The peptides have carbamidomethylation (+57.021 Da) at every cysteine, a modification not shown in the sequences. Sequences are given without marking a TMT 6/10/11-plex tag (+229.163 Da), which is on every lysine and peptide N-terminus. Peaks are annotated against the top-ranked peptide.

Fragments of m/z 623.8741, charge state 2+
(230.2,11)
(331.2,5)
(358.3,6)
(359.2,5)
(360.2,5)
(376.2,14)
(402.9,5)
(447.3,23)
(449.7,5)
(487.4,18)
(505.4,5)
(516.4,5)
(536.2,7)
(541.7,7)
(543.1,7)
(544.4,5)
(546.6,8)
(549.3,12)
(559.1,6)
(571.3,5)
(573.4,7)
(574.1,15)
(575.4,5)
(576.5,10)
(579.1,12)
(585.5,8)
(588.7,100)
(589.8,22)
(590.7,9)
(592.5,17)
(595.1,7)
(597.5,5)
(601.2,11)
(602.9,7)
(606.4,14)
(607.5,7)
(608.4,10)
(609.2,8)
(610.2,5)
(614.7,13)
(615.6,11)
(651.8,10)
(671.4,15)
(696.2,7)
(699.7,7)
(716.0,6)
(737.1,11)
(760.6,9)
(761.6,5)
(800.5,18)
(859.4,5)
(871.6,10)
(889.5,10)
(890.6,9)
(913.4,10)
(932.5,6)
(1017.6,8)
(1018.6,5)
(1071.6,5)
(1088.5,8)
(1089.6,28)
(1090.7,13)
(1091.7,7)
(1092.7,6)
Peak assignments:
376.2 y1
447.3 y2
487.4 b2
576.5 y3
671.4 b4
760.6 y5
761.6 y5 iso1
800.5 b5
871.6 b6
889.5 y6
Peptide: QEALEAK [0.90]
Modified residues: only the fixed ones
Monoisotopic mass: 1245.7334 Da
Matched intensity: 19%
Backbone bonds with an ion: 5 of 6
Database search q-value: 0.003

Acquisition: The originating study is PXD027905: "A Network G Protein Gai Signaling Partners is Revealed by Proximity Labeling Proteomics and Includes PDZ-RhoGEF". The analysed material came from Homo sapiens. Protease used: trypsin. Instrument: Orbitrap Fusion; fragmentation: CID. MS2 resolution: low (0.5 m/z tolerance).